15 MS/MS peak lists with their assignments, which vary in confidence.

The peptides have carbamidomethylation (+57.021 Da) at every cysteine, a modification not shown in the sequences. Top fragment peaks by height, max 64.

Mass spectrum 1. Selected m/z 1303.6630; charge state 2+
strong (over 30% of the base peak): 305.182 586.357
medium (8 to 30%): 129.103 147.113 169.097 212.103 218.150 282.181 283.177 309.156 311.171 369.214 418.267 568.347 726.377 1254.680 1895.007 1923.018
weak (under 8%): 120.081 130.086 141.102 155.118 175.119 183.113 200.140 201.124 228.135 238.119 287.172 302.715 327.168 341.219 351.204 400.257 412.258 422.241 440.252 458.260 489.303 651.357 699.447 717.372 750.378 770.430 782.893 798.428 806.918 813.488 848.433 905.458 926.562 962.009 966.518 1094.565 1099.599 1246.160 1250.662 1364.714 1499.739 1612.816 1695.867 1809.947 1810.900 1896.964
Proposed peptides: {"AGT[+79.9663]VPSRFPAGAGVNSMLNIPALSAK": "very likely"}
Share of listed intensity explained: 75%
Precursor neutral mass: 2605.311 Da
Fragment matches: 147.113 [y1+]; 218.150 [y2+]; 305.182 [y3+]; 418.267 [y4+]; 489.303 [y5+]; 586.357 [y6+]; 699.447 [y7+]; 813.488 [y8+]; 926.562 [y9+]; 1099.599 [y22++]; 129.103 [y1-H2O+]; 130.086 [y1-NH3+]; 200.140 [y2-H2O+]; 201.124 [y2-NH3+]; 287.172 [y3-H2O+]; 400.257 [y4-H2O+]; 568.347 [y6-H2O+]; 212.103 [b3-H3PO4+]; 311.171 [b4-H3PO4+]; 651.357 [b7-H3PO4+]; 798.428 [b8-H3PO4+]; 966.518 [b10-H3PO4+]; 1094.565 [b12-H3PO4+]; 1250.662 [b14-H3PO4+]; 1364.714 [b15-H3PO4+]; 726.377 [b16-H3PO4++]; 1695.867 [b18-H3PO4+]; 848.433 [b18-H3PO4++]; 905.458 [b19-H3PO4++]; 962.009 [b20-H3PO4++]; 1254.680 [parent-H3PO4++]; 141.102 [int(PA-CO)]; 169.097 [int(PA)]; 228.135 [int(LN)]; 282.181 [int(IPA)]; 341.219 [int(LNI)]; 369.214 [int(PALS)]; 440.252 [int(PALSA)]; 120.081 [immonium F]

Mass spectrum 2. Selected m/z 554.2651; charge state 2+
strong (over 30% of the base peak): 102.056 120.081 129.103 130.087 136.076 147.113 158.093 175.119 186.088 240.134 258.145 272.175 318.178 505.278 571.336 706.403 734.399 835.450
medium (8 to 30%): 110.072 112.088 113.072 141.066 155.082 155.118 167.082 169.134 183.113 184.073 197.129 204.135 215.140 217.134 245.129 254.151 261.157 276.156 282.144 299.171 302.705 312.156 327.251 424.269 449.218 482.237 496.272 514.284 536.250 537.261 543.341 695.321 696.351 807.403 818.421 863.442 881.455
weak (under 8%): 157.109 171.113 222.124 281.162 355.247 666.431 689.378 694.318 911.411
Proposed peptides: {"RVVS[+79.9663]FYEK": "very likely"}
Share of listed intensity explained: 42%
Precursor neutral mass: 1106.516 Da
Fragment matches: 147.113 [y1+]; 276.156 [y2+]; 355.247 [b3+]; 129.103 [y1-H2O+]; 130.087 [y1-NH3+]; 258.145 [y2-H2O+]; 424.269 [b4-H3PO4+]; 571.336 [b5-H3PO4+]; 734.399 [b6-H3PO4+]; 863.442 [b7-H3PO4+]; 327.251 [a3+]; 505.278 [parent-H3PO4++]; 102.056 [immonium E]; 112.088 [immonium R-NH3]; 120.081 [immonium F]; 136.076 [immonium Y]

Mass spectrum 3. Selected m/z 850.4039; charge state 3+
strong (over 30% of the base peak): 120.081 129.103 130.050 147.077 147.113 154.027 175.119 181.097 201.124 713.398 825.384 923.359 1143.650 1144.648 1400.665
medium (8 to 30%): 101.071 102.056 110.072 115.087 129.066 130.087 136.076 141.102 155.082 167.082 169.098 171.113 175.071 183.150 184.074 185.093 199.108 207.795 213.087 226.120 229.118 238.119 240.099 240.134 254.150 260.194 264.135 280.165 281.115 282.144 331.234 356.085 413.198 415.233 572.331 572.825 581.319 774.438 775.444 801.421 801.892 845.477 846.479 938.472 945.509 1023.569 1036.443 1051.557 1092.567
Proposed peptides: {"RQNS[+79.9663]IEDLIPDNEELREGTIQ": "very likely"}
Share of listed intensity explained: 22%
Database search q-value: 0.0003
Precursor neutral mass: 2548.190 Da
Fragment matches: 147.077 [y1+]; 945.509 [y8+]; 1400.665 [y12+]; 923.359 [b7+]; 1036.443 [b8+]; 129.066 [y1-H2O+]; 130.050 [y1-NH3+]; 581.319 [b5-H3PO4+]; 825.384 [b7-H3PO4+]; 413.198 [b7-H3PO4++]; 938.472 [b8-H3PO4+]; 1051.557 [b9-H3PO4+]; 101.071 [immonium Q]; 102.056 [immonium E]

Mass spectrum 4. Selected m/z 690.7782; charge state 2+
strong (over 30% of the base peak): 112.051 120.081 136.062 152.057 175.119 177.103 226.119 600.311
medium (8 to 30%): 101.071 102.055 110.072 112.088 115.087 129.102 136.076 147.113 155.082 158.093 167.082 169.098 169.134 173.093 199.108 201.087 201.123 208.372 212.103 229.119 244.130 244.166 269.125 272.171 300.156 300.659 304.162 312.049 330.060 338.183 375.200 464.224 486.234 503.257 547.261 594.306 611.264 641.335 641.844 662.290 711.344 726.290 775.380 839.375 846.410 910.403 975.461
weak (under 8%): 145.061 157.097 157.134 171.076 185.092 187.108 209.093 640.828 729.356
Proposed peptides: {"SGVEAIDM[+15.9949]GS[+79.9663]YR": "near certain"}
Share of listed intensity explained: 22%
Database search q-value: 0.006
Precursor neutral mass: 1379.542 Da
Fragment matches: 175.119 [y1+]; 338.183 [y2+]; 145.061 [b2+]; 244.130 [b3+]; 158.093 [y1-NH3+]; 464.224 [y4-H3PO4+]; 611.264 [y5-H3PO4+]; 726.290 [y6-H3PO4+]; 839.375 [y7-H3PO4+]; 910.403 [y8-H3PO4+]; 226.119 [b3-H2O+]; 102.055 [immonium E]; 112.088 [immonium R-NH3]; 136.076 [immonium Y]

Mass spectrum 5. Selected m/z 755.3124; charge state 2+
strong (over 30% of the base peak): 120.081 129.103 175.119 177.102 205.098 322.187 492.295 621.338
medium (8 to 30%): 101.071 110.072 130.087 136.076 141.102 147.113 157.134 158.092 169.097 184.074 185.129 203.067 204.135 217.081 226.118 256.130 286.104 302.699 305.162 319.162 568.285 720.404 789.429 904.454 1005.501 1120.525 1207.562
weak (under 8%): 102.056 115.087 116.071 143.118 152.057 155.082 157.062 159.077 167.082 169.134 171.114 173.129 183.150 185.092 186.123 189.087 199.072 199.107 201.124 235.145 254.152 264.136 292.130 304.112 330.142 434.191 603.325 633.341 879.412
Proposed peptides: {"GFSDTDS[+79.9663]VEGIFR": "very likely"}
Share of listed intensity explained: 61%
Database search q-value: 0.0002
Precursor neutral mass: 1508.610 Da
Fragment matches: 175.119 [y1+]; 322.187 [y2+]; 492.295 [y4+]; 621.338 [y5+]; 720.404 [y6+]; 205.098 [b2+]; 292.130 [b3+]; 158.092 [y1-NH3+]; 305.162 [y2-NH3+]; 603.325 [y5-H2O+]; 789.429 [y7-H3PO4+]; 904.454 [y8-H3PO4+]; 1005.501 [y9-H3PO4+]; 1120.525 [y10-H3PO4+]; 1207.562 [y11-H3PO4+]; 177.102 [a2+]; 264.136 [a3+]; 143.118 [int(GI-CO)]; 171.114 [int(GI)]; 189.087 [int(DT-CO)]; 199.072 [int(DT-H2O)]; 203.067 [int(SD)]; 217.081 [int(DT)]; 286.104 [int(SDT-H2O)]; 304.112 [int(SDT)]; 102.056 [immonium E]; 120.081 [immonium F]

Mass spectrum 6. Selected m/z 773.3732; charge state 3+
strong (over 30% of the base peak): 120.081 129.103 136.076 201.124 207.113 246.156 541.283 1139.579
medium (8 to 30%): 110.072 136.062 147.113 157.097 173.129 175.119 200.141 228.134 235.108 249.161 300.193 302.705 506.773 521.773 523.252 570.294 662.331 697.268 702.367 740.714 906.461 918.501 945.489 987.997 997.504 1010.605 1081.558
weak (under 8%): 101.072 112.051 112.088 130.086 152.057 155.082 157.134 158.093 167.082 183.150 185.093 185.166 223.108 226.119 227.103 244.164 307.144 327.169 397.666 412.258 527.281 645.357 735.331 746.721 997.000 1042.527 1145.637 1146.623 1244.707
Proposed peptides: {"SFSSPRPPRS[+79.9663]PPPTVTWDAR": "very likely"}
Share of listed intensity explained: 54%
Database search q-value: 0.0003
Precursor neutral mass: 2317.098 Da
Fragment matches: 175.119 [y1+]; 246.156 [y2+]; 945.489 [y8+]; 1042.527 [y9+]; 521.773 [y9++]; 1139.579 [y10+]; 570.294 [y10++]; 235.108 [b2+]; 662.331 [b6+]; 506.773 [b9++]; 158.093 [y1-NH3+]; 1081.558 [b10-H3PO4+]; 541.283 [b10-H3PO4++]; 987.997 [b18-H3PO4++]; 207.113 [a2+]; 740.714 [parent-H3PO4+++]; 157.097 [int(SP-CO)]; 167.082 [int(SP-H2O)]; 173.129 [int(TV-CO)]; 185.093 [int(SP)]; 201.124 [int(TV)]; 112.088 [immonium R-NH3]; 120.081 [immonium F]

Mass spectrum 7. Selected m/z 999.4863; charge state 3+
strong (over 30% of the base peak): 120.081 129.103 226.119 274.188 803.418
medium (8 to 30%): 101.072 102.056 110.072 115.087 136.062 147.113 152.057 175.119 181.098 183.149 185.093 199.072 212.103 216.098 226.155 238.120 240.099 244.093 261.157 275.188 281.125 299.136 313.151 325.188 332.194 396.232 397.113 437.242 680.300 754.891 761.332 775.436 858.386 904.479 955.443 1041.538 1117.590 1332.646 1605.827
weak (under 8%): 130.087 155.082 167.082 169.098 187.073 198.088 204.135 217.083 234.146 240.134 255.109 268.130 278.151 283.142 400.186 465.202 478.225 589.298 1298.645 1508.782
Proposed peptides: {"NTT[+79.9663]PSAGSPQVASLPPIEQHETATLDVR": "likely", "NTTPSAGS[+79.9663]PQVASLPPIEQHETATLDVR": "long shot"}
Same sequence; the site is what is uncertain.
Precursor neutral mass: 2995.437 Da
Fragment matches for the first candidate: 175.119 [y1+]; 274.188 [y2+]; 775.436 [y7+]; 904.479 [y8+]; 1041.538 [y9+]; 1298.645 [y11+]; 1508.782 [y13+]; 754.891 [y13++]; 1605.827 [y14+]; 803.418 [y14++]; 216.098 [b2+]; 397.113 [b3+]; 198.088 [b2-H2O+]; 199.072 [b2-NH3+]; 299.136 [b3-H3PO4+]; 313.151 [int(SPQ)]; 325.188 [int(PQV)]; 400.186 [int(PSAGS)]; 437.242 [int(PPIE)]; 101.072 [immonium Q]; 102.056 [immonium E]; 110.072 [immonium H]

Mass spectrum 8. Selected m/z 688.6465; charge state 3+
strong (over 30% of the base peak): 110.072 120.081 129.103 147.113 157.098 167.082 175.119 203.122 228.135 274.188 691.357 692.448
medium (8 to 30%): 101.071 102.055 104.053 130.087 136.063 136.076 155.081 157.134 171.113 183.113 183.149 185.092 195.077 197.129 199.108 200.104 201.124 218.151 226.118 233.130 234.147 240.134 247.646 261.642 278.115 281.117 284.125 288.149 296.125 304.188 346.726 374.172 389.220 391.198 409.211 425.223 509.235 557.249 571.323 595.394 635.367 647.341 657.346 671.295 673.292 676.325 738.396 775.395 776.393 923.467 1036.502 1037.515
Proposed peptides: {"RMPGDNPYKS[+79.9663]PSFTSTAK": "toss-up", "RMPGDNPY[+79.9663]KSPSFTSTAK": "long shot", "RMPGDNPYKSPS[+79.9663]FTSTAK": "long shot"}
Same sequence; the site is what is uncertain.
Precursor neutral mass: 2062.918 Da
Fragment matches for the first candidate: 147.113 [y1+]; 218.151 [y2+]; 288.149 [b2+]; 557.249 [b5+]; 671.295 [b6+]; 129.103 [y1-H2O+]; 130.087 [y1-NH3+]; 201.124 [y2-NH3+]; 136.063 [b2-NH3++]; 104.053 [immonium M]; 120.081 [immonium F]; 136.076 [immonium Y]

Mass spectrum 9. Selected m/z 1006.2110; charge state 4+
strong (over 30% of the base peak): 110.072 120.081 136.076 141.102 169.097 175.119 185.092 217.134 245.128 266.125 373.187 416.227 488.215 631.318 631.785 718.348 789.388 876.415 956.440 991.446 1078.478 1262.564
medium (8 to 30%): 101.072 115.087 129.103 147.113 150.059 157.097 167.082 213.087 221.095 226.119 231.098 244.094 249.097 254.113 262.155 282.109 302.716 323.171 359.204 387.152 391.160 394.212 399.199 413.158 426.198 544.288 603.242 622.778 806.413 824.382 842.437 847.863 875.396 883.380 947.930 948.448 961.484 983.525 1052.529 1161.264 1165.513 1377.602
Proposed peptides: {"APPQAENPRPT[+79.9663]LVAGNSYLTDPFQDPSSDSASSQGPSR": "toss-up", "APPQAENPRPTLVAGNS[+79.9663]YLTDPFQDPSSDSASSQGPSR": "long shot", "APPQAENPRPTLVAGNSYLT[+79.9663]DPFQDPSSDSASSQGPSR": "long shot"}
Same sequence; the site is what is uncertain.
Precursor neutral mass: 4020.815 Da
Fragment matches for the first candidate: 175.119 [y1+]; 262.155 [y2+]; 359.204 [y3+]; 416.227 [y4+]; 544.288 [y5+]; 631.318 [y6+]; 718.348 [y7+]; 789.388 [y8+]; 876.415 [y9+]; 991.446 [y10+]; 1078.478 [y11+]; 1165.513 [y12+]; 1262.564 [y13+]; 631.785 [y13++]; 1377.602 [y14+]; 875.396 [y17++]; 169.097 [b2+]; 394.212 [b4+]; 961.484 [b9+]; 245.128 [y2-NH3+]; 399.199 [y4-NH3+]; 622.778 [y13-H2O++]; 141.102 [a2+]; 157.097 [int(PS-CO)]; 167.082 [int(PS-H2O)]; 185.092 [int(PS)]; 213.087 [int(DP)]; 226.119 [int(PQ)]; 244.094 [int(EN)]; 323.171 [int(PPQ)]; 373.187 [int(PFQ)]; 387.152 [int(DPSS)]; 391.160 [int(FQD)]; 426.198 [int(PQAE)]; 488.215 [int(DPFQ)]; 101.072 [immonium Q]; 120.081 [immonium F]; 136.076 [immonium Y]

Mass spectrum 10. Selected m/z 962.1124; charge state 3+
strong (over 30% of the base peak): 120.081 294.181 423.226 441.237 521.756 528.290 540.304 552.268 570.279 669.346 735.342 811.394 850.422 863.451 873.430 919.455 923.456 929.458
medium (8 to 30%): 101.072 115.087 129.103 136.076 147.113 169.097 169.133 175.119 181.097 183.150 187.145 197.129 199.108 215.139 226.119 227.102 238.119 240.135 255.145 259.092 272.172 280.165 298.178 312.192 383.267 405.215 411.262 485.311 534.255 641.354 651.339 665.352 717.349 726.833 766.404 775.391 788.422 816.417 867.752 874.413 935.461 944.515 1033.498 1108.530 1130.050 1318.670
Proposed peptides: {"APS[+79.9663]PERTPLLASDQSPDRENDNAAPR": "likely", "APSPERT[+79.9663]PLLASDQSPDRENDNAAPR": "long shot"}
Same sequence; the site is what is uncertain.
Precursor neutral mass: 2883.315 Da
Fragment matches for the first candidate: 175.119 [y1+]; 272.172 [y2+]; 528.290 [y5+]; 521.756 [y9++]; 735.342 [y13++]; 1033.498 [y19++]; 850.422 [y23+++]; 169.097 [b2+]; 255.145 [y2-NH3+]; 726.833 [y13-NH3++]; 238.119 [b3-H3PO4+]; 929.458 [parent-H3PO4+++]; 240.135 [int(AAP)]; 294.181 [int(TPL-H2O)]; 312.192 [int(TPL)]; 101.072 [immonium Q]

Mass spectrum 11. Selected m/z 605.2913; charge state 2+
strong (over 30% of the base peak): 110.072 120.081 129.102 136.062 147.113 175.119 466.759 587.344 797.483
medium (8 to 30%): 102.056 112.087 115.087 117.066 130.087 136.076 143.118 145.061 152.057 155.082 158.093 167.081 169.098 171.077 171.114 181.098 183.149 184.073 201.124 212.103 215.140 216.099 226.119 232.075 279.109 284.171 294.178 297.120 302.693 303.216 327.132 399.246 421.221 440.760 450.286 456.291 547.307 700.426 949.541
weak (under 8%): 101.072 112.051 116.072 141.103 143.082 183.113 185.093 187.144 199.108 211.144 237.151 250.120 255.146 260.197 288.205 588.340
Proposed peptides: {"GSST[+79.9663]PLHFKR": "very likely"}
Share of listed intensity explained: 39%
Precursor neutral mass: 1208.568 Da
Fragment matches: 175.119 [y1+]; 303.216 [y2+]; 450.286 [y3+]; 587.344 [y4+]; 700.426 [y5+]; 797.483 [y6+]; 399.246 [y6++]; 145.061 [b2+]; 158.093 [y1-NH3+]; 440.760 [y7-H3PO4++]; 117.066 [a2+]; 110.072 [immonium H]; 112.087 [immonium R-NH3]; 120.081 [immonium F]

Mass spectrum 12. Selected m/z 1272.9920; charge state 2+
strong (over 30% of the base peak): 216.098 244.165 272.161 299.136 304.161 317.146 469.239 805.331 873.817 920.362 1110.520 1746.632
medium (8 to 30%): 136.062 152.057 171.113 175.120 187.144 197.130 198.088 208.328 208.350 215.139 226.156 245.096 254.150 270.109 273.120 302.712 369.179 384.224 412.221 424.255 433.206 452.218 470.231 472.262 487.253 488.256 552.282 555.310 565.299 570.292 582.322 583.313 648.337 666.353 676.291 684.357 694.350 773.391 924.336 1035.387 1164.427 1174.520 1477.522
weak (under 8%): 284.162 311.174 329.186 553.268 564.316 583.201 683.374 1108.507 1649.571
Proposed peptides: {"TNTLGLTPGDES[+79.9663]DEDDENEEER": "near certain"}
Share of listed intensity explained: 62%
Precursor neutral mass: 2543.969 Da
Fragment matches: 175.120 [y1+]; 304.161 [y2+]; 433.206 [y3+]; 676.291 [y5+]; 805.331 [y6+]; 920.362 [y7+]; 1035.387 [y8+]; 1164.427 [y9+]; 216.098 [b2+]; 317.146 [b3+]; 487.253 [b5+]; 1477.522 [y12-H3PO4+]; 1649.571 [y14-H3PO4+]; 1746.632 [y15-H3PO4+]; 873.817 [y15-H3PO4++]; 924.336 [y16-H3PO4++]; 198.088 [b2-H2O+]; 299.136 [b3-H2O+]; 412.221 [b4-H2O+]; 469.239 [b5-H2O+]; 470.231 [b5-NH3+]; 582.322 [b6-H2O+]; 583.313 [b6-NH3+]; 683.374 [b7-H2O+]; 684.357 [b7-NH3+]; 171.113 [int(LG)]; 187.144 [int(TL-CO)]; 197.130 [int(TL-H2O)]; 215.139 [int(TL)]; 254.150 [int(TLG-H2O)]; 270.109 [int(PGD)]; 272.161 [int(TLG)]

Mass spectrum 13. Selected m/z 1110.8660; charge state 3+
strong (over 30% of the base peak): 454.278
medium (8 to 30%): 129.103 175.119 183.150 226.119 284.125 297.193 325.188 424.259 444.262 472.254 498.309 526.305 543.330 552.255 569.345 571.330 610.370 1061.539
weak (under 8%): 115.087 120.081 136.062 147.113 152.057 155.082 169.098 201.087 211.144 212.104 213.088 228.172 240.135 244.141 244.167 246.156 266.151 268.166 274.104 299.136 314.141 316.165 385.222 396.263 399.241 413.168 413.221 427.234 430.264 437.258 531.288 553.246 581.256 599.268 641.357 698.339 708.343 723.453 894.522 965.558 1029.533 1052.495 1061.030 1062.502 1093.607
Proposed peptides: {"FGGPLVPGEESVVNGAGGQEGSNGAAGNLGVPIS[+79.9663]R": "very likely"}
Share of listed intensity explained: 62%
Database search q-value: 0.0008
Precursor neutral mass: 3329.576 Da
Fragment matches: 175.119 [y1+]; 552.255 [y4+]; 708.343 [y6+]; 472.254 [b5+]; 571.330 [b6+]; 244.141 [y2-H3PO4+]; 454.278 [y4-H3PO4+]; 610.370 [y6-H3PO4+]; 723.453 [y7-H3PO4+]; 894.522 [y9-H3PO4+]; 965.558 [y10-H3PO4+]; 1093.607 [y12-H3PO4+]; 1052.495 [b11-H2O+]; 444.262 [a5+]; 543.330 [a6+]; 155.082 [int(GP)]; 183.150 [int(PL-CO)]; 211.144 [int(PL)]; 212.104 [int(GGP)]; 268.166 [int(GPL)]; 274.104 [int(EGS)]; 284.125 [int(PGE)]; 325.188 [int(GGPL)]; 413.168 [int(PGEE)]; 599.268 [int(PGEESV)]; 120.081 [immonium F]

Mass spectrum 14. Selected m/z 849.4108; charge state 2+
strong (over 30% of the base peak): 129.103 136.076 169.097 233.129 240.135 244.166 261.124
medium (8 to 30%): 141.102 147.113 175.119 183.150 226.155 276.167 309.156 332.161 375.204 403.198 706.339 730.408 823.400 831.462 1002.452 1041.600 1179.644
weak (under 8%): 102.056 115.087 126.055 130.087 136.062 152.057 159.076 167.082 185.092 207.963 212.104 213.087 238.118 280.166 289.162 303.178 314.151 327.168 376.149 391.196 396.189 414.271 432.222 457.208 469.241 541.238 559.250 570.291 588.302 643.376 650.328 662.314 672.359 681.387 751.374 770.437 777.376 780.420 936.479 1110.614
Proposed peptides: {"YPAASS[+79.9663]PITSGTAGLPK": "very likely", "YPAAS[+79.9663]SPITSGTAGLPK": "long shot"}
Same sequence; the site is what is uncertain.
Share of listed intensity explained: 66%
Precursor neutral mass: 1696.807 Da
Fragment matches for the first candidate: 147.113 [y1+]; 244.166 [y2+]; 414.271 [y4+]; 643.376 [y7+]; 730.408 [y8+]; 831.462 [y9+]; 1041.600 [y11+]; 261.124 [b2+]; 332.161 [b3+]; 403.198 [b4+]; 129.103 [y1-H2O+]; 130.087 [y1-NH3+]; 226.155 [y2-H2O+]; 1110.614 [y12-H3PO4+]; 314.151 [b3-H2O+]; 559.250 [b6-H3PO4+]; 233.129 [a2+]; 375.204 [a4+]; 141.102 [int(PA-CO)]; 159.076 [int(AS)]; 169.097 [int(PA)]; 240.135 [int(PAA)]; 327.168 [int(PAAS)]; 136.076 [immonium Y]

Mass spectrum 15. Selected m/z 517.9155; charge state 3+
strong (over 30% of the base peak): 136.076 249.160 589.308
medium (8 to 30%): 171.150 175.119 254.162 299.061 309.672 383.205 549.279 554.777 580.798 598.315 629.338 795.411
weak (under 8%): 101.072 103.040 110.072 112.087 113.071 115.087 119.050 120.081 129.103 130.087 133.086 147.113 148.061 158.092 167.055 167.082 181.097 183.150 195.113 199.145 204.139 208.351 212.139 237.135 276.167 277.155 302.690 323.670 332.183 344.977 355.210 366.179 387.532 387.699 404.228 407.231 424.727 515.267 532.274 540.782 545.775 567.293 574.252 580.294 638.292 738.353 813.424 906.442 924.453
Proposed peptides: {"YIPREPS[+79.9663]PQQTR": "near certain"}
Share of listed intensity explained: 61%
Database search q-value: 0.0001
Precursor neutral mass: 1550.725 Da
Fragment matches: 175.119 [y1+]; 276.167 [y2+]; 404.228 [y3+]; 629.338 [y5+]; 638.292 [y10++]; 277.155 [b2+]; 158.092 [y1-NH3+]; 795.411 [y7-H3PO4+]; 924.453 [y8-H3PO4+]; 540.782 [y9-H3PO4++]; 589.308 [y10-H3PO4++]; 249.160 [a2+]; 254.162 [int(PR)]; 383.205 [int(PRE)]; 101.072 [immonium Q]; 112.087 [immonium R-NH3]; 136.076 [immonium Y]

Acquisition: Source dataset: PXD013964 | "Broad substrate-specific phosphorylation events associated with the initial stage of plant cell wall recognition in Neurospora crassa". Taxon: Neurospora crassa. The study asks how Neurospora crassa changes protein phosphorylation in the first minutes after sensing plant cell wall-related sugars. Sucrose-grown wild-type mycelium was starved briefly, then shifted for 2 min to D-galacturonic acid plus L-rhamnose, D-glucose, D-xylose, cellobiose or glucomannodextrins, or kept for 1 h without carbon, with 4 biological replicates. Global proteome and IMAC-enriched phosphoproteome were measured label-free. Proteolysis: trypsin. Mass spectrometer used: Q Exactive.